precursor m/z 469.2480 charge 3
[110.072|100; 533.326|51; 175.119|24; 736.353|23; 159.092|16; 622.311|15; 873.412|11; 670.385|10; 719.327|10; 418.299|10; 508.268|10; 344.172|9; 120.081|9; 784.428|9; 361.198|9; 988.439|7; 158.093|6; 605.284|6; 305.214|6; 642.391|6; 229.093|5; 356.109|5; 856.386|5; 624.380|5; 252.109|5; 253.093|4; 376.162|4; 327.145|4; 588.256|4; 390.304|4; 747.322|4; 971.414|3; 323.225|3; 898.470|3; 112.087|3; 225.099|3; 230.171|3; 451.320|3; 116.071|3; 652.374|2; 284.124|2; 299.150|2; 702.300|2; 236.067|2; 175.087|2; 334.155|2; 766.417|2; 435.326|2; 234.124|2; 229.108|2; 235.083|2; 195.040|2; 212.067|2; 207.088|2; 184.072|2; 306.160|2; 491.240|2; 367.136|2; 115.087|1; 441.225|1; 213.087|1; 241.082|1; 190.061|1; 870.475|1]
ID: (+304.21)-LDHNNFWR - 99%
PTMs: a TMTpro tag on the N-terminus | Theoretical neutral mass: 1404.7223 Da | Error: -0.1 ppm | Share of listed intensity explained: 86% | Bonds covered: 7 of 7 | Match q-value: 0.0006 | Source protein: Amine oxidase [flavin-containing] B (MAOB, P27338) | Position in protein: 113-120 | Organism: Homo sapiens | Observed mass: 1404.722 Da
Identified fragments:
m/z 175.12: y1
m/z 361.20: y2
m/z 508.27: y3
m/z 622.31: y4
m/z 736.35: y5
m/z 873.41: y6
m/z 988.44: y7
m/z 418.30: b1
m/z 533.33: b2
m/z 670.39: b3
m/z 784.43: b4
m/z 898.47: b5
m/z 158.09: y1-NH3
m/z 344.17: y2-NH3
m/z 491.24: y3-NH3
m/z 605.28: y4-NH3
m/z 719.33: y5-NH3
m/z 856.39: y6-NH3
m/z 971.41: y7-NH3
m/z 652.37: b3-H2O
m/z 766.42: b4-H2O
m/z 441.23: b5-NH3(2+)
m/z 390.30: a1
m/z 642.39: a3
m/z 870.48: a5
m/z 225.10: int(DH-CO)
m/z 229.09: int(NN)
m/z 252.11: int(HN)
m/z 253.09: int(DH)
m/z 306.16: int(FW-CO)
m/z 334.16: int(FW)
m/z 367.14: int(DHN)
m/z 376.16: int(NNF)
m/z 110.07: immonium H
m/z 112.09: immonium R-NH3
m/z 120.08: immonium F
m/z 159.09: immonium W
m/z 305.21: whole tag

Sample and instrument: Material from Homo sapiens was analysed. Proteins were digested with trypsin. Instrument | Q Exactive HF-X. These are deconvoluted peaks, so an ion of higher charge, the precursor included, can appear at its 1+ m/z.